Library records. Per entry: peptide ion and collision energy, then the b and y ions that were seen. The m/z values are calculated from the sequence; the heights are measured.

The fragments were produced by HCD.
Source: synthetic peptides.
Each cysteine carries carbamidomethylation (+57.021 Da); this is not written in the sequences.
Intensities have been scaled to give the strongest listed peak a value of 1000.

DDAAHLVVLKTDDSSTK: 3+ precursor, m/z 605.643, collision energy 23
<peaks>
721.896 / 1000 "y13++"
753.326 / 892 "y7"
757.415 / 844 "y14++"
697.352 / 614 "b13++"
792.933 / 590 "y15++"
821.415 / 578 "b8"
934.499 / 530 "b9"
422.225 / 470 "y4"
653.367 / 470 "y12++"
302.098 / 434 "b3"
231.061 / 386 "b2"
596.825 / 313 "y11++"
441.214 / 253 "y8++"
881.421 / 241 "y8"
497.756 / 205 "y9++"
623.278 / 193 "b6"
373.135 / 181 "b4"
510.194 / 169 "b5"
537.251 / 169 "y5"
652.278 / 169 "y6"
547.290 / 145 "y10++"
147.113 / 132 "y1"
377.167 / 132 "y7++"
582.325 / 132 "b11++"
639.838 / 108 "b12++"
994.505 / 108 "y9"
411.211 / 60 "b8++"
248.160 / 36 "y2"
834.907 / 36 "b16++"
467.753 / 24 "b9++"
531.801 / 24 "b10++"
1192.642 / 24 "y11"
</peaks>

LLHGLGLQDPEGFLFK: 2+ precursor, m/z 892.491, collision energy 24
<peaks>
779.407 / 1000 "y14++"
837.451 / 548 "y7"
364.234 / 370 "b3"
1250.642 / 329 "y11"
1420.747 / 288 "y13"
947.531 / 274 "b9"
534.340 / 247 "b5"
421.256 / 151 "b4"
294.181 / 137 "y2"
704.445 / 137 "b7"
591.361 / 110 "b6"
1080.536 / 96 "y9"
1363.726 / 96 "y12"
611.355 / 82 "y5"
832.504 / 82 "b8"
1377.716 / 68 "b13"
835.949 / 55 "y15++"
952.477 / 55 "y8"
1173.626 / 55 "b11"
1490.800 / 55 "b14"
147.113 / 41 "y1"
407.265 / 41 "y3"
554.334 / 41 "y4"
689.362 / 41 "b13++"
</peaks>

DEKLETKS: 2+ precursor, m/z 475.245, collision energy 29
<peaks>
417.732 / 1000 "y7++"
106.050 / 929 "y1"
577.319 / 714 "y5"
353.211 / 571 "y6++"
335.193 / 500 "y3"
422.724 / 500 "b7++"
705.414 / 500 "y6"
716.346 / 500 "b6"
615.298 / 428 "b5"
234.145 / 357 "y2"
245.077 / 357 "b2"
464.235 / 286 "y4"
486.256 / 286 "b4"
373.172 / 143 "b3"
844.441 / 143 "b7"
</peaks>

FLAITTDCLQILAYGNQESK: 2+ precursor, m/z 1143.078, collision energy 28
<peaks>
896.411 / 1000 "y8"
1009.495 / 910 "y9"
332.197 / 890 "b3"
662.310 / 880 "y6"
825.374 / 840 "y7"
1122.579 / 450 "y10"
261.160 / 430 "b2"
1250.638 / 350 "y11"
1163.577 / 200 "b10"
1276.661 / 200 "b11"
1363.722 / 170 "y12"
1523.752 / 160 "y13"
445.281 / 140 "b4"
1840.875 / 130 "y16"
1638.779 / 120 "y14"
234.145 / 110 "y2"
605.289 / 110 "y5"
922.434 / 110 "b8"
546.329 / 100 "b5"
1739.827 / 100 "y15"
491.246 / 90 "y4"
363.187 / 80 "y3"
762.403 / 80 "b7"
1035.518 / 80 "b9"
1389.745 / 60 "b12"
920.941 / 40 "y16++"
977.483 / 40 "y17++"
1460.782 / 40 "b13"
647.376 / 20 "b6"
1013.002 / 20 "y18++"
147.113 / 10 "y1"
1623.845 / 10 "b14"
</peaks>

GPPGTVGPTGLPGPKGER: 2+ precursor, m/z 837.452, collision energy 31
<peaks>
1165.632 / 1000 "y12"
1519.823 / 700 "y16"
740.405 / 540 "y7"
1108.611 / 420 "y11"
155.081 / 300 "b2"
808.941 / 270 "y17++"
1264.701 / 260 "y13"
1422.770 / 170 "y15"
175.119 / 150 "y1"
509.272 / 150 "b6"
760.415 / 140 "y16++"
252.134 / 90 "b3"
410.203 / 90 "b5"
934.499 / 90 "b11"
583.320 / 80 "y12++"
910.510 / 80 "y9"
1365.749 / 80 "y14"
309.156 / 70 "b4"
566.293 / 60 "b7"
632.854 / 40 "y13++"
643.352 / 40 "y6"
853.489 / 40 "y8"
1011.558 / 40 "y10"
361.183 / 30 "y3"
586.331 / 30 "y5"
764.394 / 30 "b9"
1088.573 / 30 "b13"
</peaks>